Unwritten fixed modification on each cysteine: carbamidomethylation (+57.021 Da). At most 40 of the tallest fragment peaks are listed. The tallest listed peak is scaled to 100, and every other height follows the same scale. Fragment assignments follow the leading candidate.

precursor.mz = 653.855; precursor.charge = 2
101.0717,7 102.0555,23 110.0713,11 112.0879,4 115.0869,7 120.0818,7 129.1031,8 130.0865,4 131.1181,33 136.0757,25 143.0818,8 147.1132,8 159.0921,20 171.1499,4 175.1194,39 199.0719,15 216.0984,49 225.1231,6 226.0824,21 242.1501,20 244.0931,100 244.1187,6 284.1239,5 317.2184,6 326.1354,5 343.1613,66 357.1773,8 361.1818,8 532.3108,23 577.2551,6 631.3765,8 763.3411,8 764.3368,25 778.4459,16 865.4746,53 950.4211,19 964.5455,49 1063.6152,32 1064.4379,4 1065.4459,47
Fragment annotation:
  147.1132 y1+ +K
  317.2184 y3+ +GL
  532.3108 y5+ +SQ
  631.3765 y6+ +V
  778.4459 y7+ +F
  865.4746 y8+ +S
  964.5455 y9+ +V
  1063.6152 y10+ +V
  244.0931 b2+ +NE
  343.1613 b3+ +V
  129.1031 y1-H2O+
  130.0865 y1-NH3+
  226.0824 b2-H2O+
  326.1354 b3-NH3+
  216.0984 a2+
  101.0717 imm. Q
  102.0555 imm. E
  120.0818 imm. F
Likeliest peptide: NEVVSFVSQGLK (prob. 0.99)
Mods: none
Elemental formula: C58H95N15O19
Explained intensity: 60%
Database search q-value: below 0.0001
Protein match: Methionine--tRNA ligase (metG, A0AAJ5V8S7)
Order not fixed by the main ion series: N1-E2, S8-Q9, G10-L11
Likely interfering peptide: LQDWWTDADR [z=2] - y1+ 175.1194, b2+ 242.1501, b3+ 357.1773, y3+ 361.1818, y5+ 577.2551, y6+ 763.3411, y8+ 1064.4379

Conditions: The origin of the sample is Microbacterium sp. Recorded for this sample: strain: HG3. Proteins were cut into peptides with trypsin. Instrument of acquisition: Q Exactive HF.